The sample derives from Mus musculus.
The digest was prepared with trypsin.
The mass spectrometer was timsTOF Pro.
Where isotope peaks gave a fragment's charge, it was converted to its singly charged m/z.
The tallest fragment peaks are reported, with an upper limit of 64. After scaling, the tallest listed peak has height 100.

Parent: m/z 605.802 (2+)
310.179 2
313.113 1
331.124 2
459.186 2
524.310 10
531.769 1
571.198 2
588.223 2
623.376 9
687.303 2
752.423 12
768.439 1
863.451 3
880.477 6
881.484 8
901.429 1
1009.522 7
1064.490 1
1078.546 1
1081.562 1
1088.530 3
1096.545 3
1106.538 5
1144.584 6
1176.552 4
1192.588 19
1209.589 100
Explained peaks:
| m/z | ion |
|---|---|
| 310.179 | y2 |
| 313.113 | b3-H2O |
| 331.124 | b3 |
| 459.186 | b4 |
| 524.310 | y3 |
| 571.198 | b5-NH3 |
| 588.223 | b5 |
| 623.376 | y4 |
| 687.303 | b6 |
| 752.423 | y5 |
| 863.451 | y6-NH3 |
| 880.477 | y6 |
| 901.429 | b7 |
| 1009.522 | y7 |
| 1064.490 | b8 |
| 1078.546 | y8-H2O |
| 1096.545 | y8 |
Best match: NSEQEVK(hib)YK - fairly confident, 90%
Modified residues: hydroxyisobutyrylation on K7 | Molecular formula: C52H83N13O20 | Calculated monoisotopic mass: 1209.5877 Da | Share of listed intensity explained: 31% | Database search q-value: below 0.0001 | Protein: Ral GTPase-activating protein subunit beta (Ralgapb, Q8BQZ4) | Protein's organism: Mus musculus | Residues whose order the peaks leave open: none